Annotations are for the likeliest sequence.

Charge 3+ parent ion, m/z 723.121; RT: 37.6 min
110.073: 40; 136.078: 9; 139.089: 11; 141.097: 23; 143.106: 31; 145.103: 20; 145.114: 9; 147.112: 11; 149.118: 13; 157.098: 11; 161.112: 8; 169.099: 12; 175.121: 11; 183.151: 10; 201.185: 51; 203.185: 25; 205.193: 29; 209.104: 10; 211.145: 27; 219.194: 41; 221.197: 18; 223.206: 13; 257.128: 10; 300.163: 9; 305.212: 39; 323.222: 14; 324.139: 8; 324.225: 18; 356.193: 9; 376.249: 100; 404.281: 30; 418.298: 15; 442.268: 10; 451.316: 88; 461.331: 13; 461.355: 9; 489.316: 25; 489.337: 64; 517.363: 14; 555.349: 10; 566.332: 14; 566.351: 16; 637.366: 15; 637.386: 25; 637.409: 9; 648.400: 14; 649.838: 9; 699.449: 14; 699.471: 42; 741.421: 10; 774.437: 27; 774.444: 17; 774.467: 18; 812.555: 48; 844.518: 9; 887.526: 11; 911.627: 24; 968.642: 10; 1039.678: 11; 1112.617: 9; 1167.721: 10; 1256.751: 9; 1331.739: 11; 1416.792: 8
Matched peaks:
mz,ion
451.316,y1 +K[iTRAQ8plex]
566.351,y2 +D
637.386,y3 +A
774.444,y4 +H
887.526,y5 +I
1256.751,y9
376.249,b1 +[iTRAQ8plex]-A
489.337,b2 +L
699.471,b4 +PL
812.555,b5 +I
911.627,b6 +V
968.642,b7 +G
1039.678,b8 +A
1167.721,b9 +Q
461.331,a2
157.098,int VG
209.104,int HA
211.145,int LP
356.193,int VGAQ
110.073,imm. H
305.212,whole tag
Top hit: [iTRAQ8plex]-ALPLIVGAQLIHADK[iTRAQ8plex]
How sure: 99%
PTMs: an iTRAQ 8-plex tag on the N-terminus and an iTRAQ 8-plex tag on K15 | Molecular formula: C86[13C]14H171N25[15N]2O25 | Theoretical neutral mass: 2166.3350 Da | Explained intensity: 48% | Backbone bonds with an ion: 13 of 14 | Protein: Heterochromatin protein 1-binding protein 3 (HP1BP3, A0ABI8A7Z1) | Location: 15-29 | Observed mass: 2166.341 Da

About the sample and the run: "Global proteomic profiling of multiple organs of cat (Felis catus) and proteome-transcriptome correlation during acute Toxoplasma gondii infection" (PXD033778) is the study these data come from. Origin (species): Felis catus. The sample: time: 7 days post-infection. Digestion: trypsin. Acquisition instrument: TripleTOF 5600.